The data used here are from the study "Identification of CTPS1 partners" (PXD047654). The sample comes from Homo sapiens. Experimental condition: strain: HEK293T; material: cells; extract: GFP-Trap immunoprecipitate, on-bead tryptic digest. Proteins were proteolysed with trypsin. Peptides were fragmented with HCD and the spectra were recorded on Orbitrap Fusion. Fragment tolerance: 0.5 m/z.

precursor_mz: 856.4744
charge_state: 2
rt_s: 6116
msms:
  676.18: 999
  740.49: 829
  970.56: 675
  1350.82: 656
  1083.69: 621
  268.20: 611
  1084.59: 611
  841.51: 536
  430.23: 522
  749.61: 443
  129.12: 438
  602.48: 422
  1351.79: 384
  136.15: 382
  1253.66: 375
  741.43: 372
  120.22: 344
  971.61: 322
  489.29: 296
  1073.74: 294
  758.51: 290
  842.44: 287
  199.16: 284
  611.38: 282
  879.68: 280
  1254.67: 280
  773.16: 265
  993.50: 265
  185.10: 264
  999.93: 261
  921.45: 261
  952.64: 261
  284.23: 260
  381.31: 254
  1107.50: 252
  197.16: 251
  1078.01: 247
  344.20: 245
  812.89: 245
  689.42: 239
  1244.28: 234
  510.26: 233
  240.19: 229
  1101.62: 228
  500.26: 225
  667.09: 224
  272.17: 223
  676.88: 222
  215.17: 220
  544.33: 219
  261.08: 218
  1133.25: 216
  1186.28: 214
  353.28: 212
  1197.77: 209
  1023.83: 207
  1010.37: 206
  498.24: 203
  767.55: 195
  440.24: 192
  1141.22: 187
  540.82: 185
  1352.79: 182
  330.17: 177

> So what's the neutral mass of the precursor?
From (m/z − 1.00728) × 2 we get 1710.934 Da.

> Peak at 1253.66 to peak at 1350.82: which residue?
A gap of 97.16 fits proline (P), residue mass 97.05.

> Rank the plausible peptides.
LTFPGILETPVNPWK [high]

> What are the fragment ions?
y12++ (676.18), y6 (740.49), y8 (970.56), y12 (1350.82), y9 (1083.69), y7 (841.51), y3 (430.23), y13++ (749.61), y1-H2O (129.12), y12 iso1 (1351.79), y11 (1253.66), y6 iso1 (741.43), imm F (120.22), y8 iso1 (971.61), y7 iso1 (842.44), b6-H2O (611.38), y11 iso1 (1254.67), b2-H2O (197.16), b3-H2O (344.20), y12-H2O++ (667.09), b2 (215.17), y4 (544.33), b5-H2O (498.24)

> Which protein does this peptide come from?
DNA polymerase theta (POLQ, O75417), residues 1747 to 1761.